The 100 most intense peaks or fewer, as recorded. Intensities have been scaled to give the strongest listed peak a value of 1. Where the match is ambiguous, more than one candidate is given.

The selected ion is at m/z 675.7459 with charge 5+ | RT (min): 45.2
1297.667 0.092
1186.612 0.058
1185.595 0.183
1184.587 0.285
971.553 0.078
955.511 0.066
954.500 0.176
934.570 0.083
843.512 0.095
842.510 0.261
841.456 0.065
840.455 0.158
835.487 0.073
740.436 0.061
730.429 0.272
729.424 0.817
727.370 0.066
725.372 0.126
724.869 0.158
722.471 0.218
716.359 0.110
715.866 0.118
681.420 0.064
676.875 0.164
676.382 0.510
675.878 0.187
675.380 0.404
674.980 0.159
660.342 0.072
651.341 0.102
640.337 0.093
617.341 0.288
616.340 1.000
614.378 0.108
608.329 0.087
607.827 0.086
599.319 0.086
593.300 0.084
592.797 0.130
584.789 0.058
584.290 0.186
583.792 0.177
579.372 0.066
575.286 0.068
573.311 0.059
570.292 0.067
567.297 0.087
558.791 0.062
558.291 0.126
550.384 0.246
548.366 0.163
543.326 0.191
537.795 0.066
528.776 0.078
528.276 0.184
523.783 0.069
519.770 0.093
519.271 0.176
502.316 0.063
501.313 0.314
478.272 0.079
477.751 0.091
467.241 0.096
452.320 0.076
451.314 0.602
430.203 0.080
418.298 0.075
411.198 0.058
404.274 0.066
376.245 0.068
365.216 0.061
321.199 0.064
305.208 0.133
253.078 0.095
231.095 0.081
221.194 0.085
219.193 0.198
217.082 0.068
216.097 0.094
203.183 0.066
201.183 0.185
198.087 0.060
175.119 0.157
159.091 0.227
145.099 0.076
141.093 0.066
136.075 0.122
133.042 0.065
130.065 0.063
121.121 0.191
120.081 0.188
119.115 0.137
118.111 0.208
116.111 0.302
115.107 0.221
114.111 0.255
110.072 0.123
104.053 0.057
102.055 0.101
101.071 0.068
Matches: {"(+304.21)-AYHEQLSVSEITNAC(+57.02)FEPANQMVK(+304.21)": "fairly confident, 90%"}
Modified residues: an iTRAQ 8-plex tag on the N-terminus, carbamidomethylation on C15 and an iTRAQ 8-plex tag on K24
Mass error: +1.0 ppm
Order not shown by the fragments: Y2-Q5, V8-S9, I11-Q21
Peak annotations:
- 451.314: y1
- 550.384: y2
- 681.420: y3
- 376.245: b1
- 467.241: b5 2+
- 523.783: b6 2+
- 567.297: b7 2+
- 660.342: b9 2+
- 724.869: b10 2+
- 537.795: y7-NH3 2+
- 558.291: b7-H2O 2+
- 607.827: b8-H2O 2+
- 608.329: b8-NH3 2+
- 651.341: b9-H2O 2+
- 715.866: b10-H2O 2+
- 716.359: b10-NH3 2+
- 411.198: internal PANQ
- 101.071: imm(Q)
- 102.055: imm(E)
- 104.053: imm(M)
- 110.072: imm(H)
- 133.042: imm(C(cam))
- 136.075: imm(Y)
- 114.111: reporter ion
- 115.107: reporter ion
- 116.111: reporter ion
- 118.111: reporter ion
- 119.115: reporter ion
- 121.121: reporter ion
- 452.320: y1 isotope
- 558.791: b7-H2O 2+ isotope
- 725.372: b10 2+ isotope

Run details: Taxon: Penaeus vannamei. Sample details: material: hepatopancreas; treatment: white spot syndrome virus infection; time: 12 h post infection. The protein sample was treated with trypsin for digestion. Mass spectrometer: Q Exactive HF.